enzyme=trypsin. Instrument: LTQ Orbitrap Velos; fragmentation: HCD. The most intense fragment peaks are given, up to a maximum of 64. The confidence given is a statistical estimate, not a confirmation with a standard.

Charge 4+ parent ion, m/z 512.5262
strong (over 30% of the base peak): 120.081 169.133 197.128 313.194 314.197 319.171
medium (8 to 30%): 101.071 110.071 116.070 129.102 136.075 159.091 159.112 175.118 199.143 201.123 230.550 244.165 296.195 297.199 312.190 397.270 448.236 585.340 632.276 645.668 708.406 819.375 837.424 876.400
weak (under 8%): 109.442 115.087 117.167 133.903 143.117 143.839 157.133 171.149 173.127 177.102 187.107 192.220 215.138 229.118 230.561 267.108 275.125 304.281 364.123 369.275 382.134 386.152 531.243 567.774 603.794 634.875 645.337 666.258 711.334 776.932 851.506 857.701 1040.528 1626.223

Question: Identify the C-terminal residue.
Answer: Arginine (R).

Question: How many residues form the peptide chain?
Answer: Number of residues: 18.

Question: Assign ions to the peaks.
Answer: 175.118 = y1; 319.171 = y3; 585.340 = y11(2+); 634.875 = y12(2+); 708.406 = y13(2+); 776.932 = y14(2+); 645.337 = y17(3+); 229.118 = b2; 632.276 = b5; 201.123 = a2; 364.123 = int(DEH-H2O); 382.134 = int(DEH); 110.071 = H immonium; 120.081 = F immonium; 645.668 = y17(3+) iso1

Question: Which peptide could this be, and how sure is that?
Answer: IDEHHFVAVALRKPDGSR
Chance of being right: 99%

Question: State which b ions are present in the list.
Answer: b2 and b5.

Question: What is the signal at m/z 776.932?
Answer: For m/z 776.932, the assignment is y14(2+): the last 14 residues (HFVAVALRKPDGSR), charge 2+.